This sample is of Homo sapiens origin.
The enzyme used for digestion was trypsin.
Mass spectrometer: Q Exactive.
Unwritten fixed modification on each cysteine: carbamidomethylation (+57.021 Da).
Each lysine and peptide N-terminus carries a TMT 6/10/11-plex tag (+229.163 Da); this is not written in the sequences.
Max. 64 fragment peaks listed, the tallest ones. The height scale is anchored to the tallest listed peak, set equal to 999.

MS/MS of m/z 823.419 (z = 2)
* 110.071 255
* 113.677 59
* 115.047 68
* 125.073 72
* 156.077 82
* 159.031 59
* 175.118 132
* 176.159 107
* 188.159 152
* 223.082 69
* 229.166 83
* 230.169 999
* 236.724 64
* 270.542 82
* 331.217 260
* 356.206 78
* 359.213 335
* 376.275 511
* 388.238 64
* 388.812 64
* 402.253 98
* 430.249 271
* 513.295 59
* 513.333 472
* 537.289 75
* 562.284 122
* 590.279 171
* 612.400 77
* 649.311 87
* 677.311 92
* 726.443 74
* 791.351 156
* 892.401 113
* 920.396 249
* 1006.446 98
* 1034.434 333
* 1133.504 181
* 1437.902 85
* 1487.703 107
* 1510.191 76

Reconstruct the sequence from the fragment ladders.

The precursor at m/z 823.419, charge 2+, has a neutral mass of 1644.823 Da.

y ladder, read from the C-terminal end, beginning with water plus a proton (19.018):
y1 376.275: +357.257 = K(+229.16)
y2 513.333: +137.058 = H
y3 612.400: +99.067 = V
y4 726.443: +114.043 = N
Difference between MH+ and the last y ion: 919.39 = a stretch of undetermined residues

b series, read from the N-terminus, beginning at a proton (1.007):
b1 359.213: +358.206 = E with the terminal +229.16
b2 430.249: +71.036 = A
b3 590.279: +160.030 = C(+57.02)
b4 677.311: +87.032 = S
b5 791.351: +114.040 = N
b6 920.396: +129.045 = E
b7 1034.434: +114.038 = N
b8 1133.504: +99.070 = V
Step from the last b ion to MH+ less water: 494.32 = possibly H + K(+229.16)

The matched peptide is EACSNENVHK, calculated mass 1644.830 Da.

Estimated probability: 99%
Assignments: {"110.071": "imm H", "230.169": "cleaved tag", "331.217": "a1", "359.213": "b1", "376.275": "y1", "402.253": "a2", "430.249": "b2", "513.333": "y2", "562.284": "a3", "590.279": "b3", "612.400": "y3", "649.311": "a4", "677.311": "b4", "726.443": "y4", "791.351": "b5", "892.401": "a6", "920.396": "b6", "1006.446": "a7", "1034.434": "b7", "1133.504": "b8"}